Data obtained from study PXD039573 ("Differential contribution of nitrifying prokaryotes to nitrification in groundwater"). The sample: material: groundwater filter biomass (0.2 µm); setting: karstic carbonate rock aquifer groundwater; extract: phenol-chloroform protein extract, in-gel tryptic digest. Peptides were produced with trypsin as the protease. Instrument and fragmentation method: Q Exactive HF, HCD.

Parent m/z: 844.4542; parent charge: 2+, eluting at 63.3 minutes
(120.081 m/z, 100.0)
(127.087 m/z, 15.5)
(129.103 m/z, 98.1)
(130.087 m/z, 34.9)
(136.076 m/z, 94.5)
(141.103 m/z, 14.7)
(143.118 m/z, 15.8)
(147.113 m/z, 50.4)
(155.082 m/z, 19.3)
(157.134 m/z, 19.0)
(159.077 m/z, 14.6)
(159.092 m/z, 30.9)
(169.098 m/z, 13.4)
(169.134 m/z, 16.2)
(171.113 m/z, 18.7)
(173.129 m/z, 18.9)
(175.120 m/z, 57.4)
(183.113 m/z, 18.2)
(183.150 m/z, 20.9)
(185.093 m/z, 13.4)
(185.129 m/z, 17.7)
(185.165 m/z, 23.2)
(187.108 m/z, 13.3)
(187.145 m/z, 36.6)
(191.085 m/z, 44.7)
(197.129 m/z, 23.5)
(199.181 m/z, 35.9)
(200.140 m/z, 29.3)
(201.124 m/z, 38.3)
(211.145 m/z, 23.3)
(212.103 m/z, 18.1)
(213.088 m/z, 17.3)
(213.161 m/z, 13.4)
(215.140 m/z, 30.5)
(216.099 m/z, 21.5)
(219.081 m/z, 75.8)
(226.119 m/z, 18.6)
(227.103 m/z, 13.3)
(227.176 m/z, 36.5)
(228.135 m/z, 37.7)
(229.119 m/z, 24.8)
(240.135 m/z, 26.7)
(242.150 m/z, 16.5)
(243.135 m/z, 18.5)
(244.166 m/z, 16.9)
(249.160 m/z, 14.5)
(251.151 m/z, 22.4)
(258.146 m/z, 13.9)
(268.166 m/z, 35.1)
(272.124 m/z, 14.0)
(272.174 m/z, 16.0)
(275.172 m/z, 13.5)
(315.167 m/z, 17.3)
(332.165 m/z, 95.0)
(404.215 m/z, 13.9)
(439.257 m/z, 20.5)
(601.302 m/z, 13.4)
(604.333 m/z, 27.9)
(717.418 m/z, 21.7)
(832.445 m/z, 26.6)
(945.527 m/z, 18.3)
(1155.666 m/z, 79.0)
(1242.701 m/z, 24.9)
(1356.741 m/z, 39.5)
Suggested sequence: M[Oxidation]AINSPLLDISIEGAK, 99%
Mods: oxidation on M1
Formula: C73H126N18O25S
Mass error: +4.5 ppm
Intensity explained: 44%
Bond coverage: 11 of 15
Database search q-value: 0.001
Observed mass: 1686.894 Da
Order not shown by the fragments: M1-A2, P6-L7, S11-I12, G14-A15
Ion assignments:
(120.081 m/z, 100.0) (?)
(127.087 m/z, 15.5) (?)
(129.103 m/z, 98.1) (y1-18)
(130.087 m/z, 34.9) (y1-17)
(136.076 m/z, 94.5) (?)
(141.103 m/z, 14.7) (?)
(143.118 m/z, 15.8) (?)
(147.113 m/z, 50.4) (y1)
(155.082 m/z, 19.3) (b2-64)
(157.134 m/z, 19.0) (?)
(159.077 m/z, 14.6) (?)
(159.092 m/z, 30.9) (?)
(169.098 m/z, 13.4) (?)
(169.134 m/z, 16.2) (?)
(171.113 m/z, 18.7) (?)
(173.129 m/z, 18.9) (?)
(175.120 m/z, 57.4) (?)
(183.113 m/z, 18.2) (?)
(183.150 m/z, 20.9) (?)
(185.093 m/z, 13.4) (?)
(185.129 m/z, 17.7) (?)
(185.165 m/z, 23.2) (?)
(187.108 m/z, 13.3) (?)
(187.145 m/z, 36.6) (?)
(191.085 m/z, 44.7) (a2)
(197.129 m/z, 23.5) (?)
(199.181 m/z, 35.9) (?)
(200.140 m/z, 29.3) (y2-18)
(201.124 m/z, 38.3) (y2-17)
(211.145 m/z, 23.3) (?)
(212.103 m/z, 18.1) (?)
(213.088 m/z, 17.3) (?)
(213.161 m/z, 13.4) (?)
(215.140 m/z, 30.5) (?)
(216.099 m/z, 21.5) (?)
(219.081 m/z, 75.8) (b2)
(226.119 m/z, 18.6) (?)
(227.103 m/z, 13.3) (?)
(227.176 m/z, 36.5) (?)
(228.135 m/z, 37.7) (?)
(229.119 m/z, 24.8) (?)
(240.135 m/z, 26.7) (?)
(242.150 m/z, 16.5) (?)
(243.135 m/z, 18.5) (?)
(244.166 m/z, 16.9) (?)
(249.160 m/z, 14.5) (?)
(251.151 m/z, 22.4) (?)
(258.146 m/z, 13.9) (y3-17)
(268.166 m/z, 35.1) (b3-64)
(272.124 m/z, 14.0) (?)
(272.174 m/z, 16.0) (?)
(275.172 m/z, 13.5) (y3)
(315.167 m/z, 17.3) (internal INS)
(332.165 m/z, 95.0) (b3)
(404.215 m/z, 13.9) (y4)
(439.257 m/z, 20.5) (internal PLLD)
(601.302 m/z, 13.4) (?)
(604.333 m/z, 27.9) (y6)
(717.418 m/z, 21.7) (y7)
(832.445 m/z, 26.6) (y8)
(945.527 m/z, 18.3) (y9)
(1155.666 m/z, 79.0) (y11)
(1242.701 m/z, 24.9) (y12)
(1356.741 m/z, 39.5) (y13)